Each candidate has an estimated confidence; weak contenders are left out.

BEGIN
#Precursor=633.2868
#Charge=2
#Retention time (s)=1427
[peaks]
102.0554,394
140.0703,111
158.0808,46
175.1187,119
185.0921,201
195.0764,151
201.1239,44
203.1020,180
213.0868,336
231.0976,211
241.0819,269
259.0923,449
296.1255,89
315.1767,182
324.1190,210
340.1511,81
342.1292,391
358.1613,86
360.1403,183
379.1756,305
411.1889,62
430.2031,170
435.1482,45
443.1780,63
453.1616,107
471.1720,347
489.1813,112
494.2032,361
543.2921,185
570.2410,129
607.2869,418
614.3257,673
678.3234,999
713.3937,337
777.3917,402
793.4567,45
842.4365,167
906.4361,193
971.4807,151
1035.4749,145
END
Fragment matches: y1 +R 175.1187 | y3 +GM[Oxidation] 379.1756 | y4 +D 494.2032 | y5 +L 607.2869 | y6 +A 678.3234 | y7 +V 777.3917 | y8 +E 906.4361 | y9 +E 1035.4749 | b2 +ET 231.0976 | b3 +E 360.1403 | b4 +E 489.1813 | y3-CH4SO 315.1767 | y4-CH4SO 430.2031 | y5-CH4SO 543.2921 | y6-CH4SO 614.3257 | y7-CH4SO 713.3937 | y8-CH4SO 842.4365 | y9-CH4SO 971.4807 | b2-H2O 213.0868 | b3-H2O 342.1292 | b4-H2O 471.1720 | b5-H2O 570.2410 | a1 102.0554 | a2 203.1020 | int. EE-H2O 241.0819 | int. EE 259.0923 | int. EEV-H2O 340.1511 | int. EEV 358.1613
Ranked matches: {"ETEEVALDGM[Oxidation]R": "99%"}
Modified residues: oxidation on M10
Chemical formula: C50H84N14O22S
Precursor error: -1.2 ppm
Matched intensity: 87%
Organism: Paracoccus denitrificans

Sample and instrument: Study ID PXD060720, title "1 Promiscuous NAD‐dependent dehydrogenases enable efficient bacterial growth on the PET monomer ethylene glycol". Species: Paracoccus denitrificans SD1. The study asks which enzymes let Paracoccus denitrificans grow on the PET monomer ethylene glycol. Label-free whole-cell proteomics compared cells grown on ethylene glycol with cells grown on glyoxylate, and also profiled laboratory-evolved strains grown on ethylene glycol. Sample details: material: cells. The enzyme used for digestion was trypsin. The instrument in this experiment was Orbitrap Exploris 480; ions were fragmented by HCD.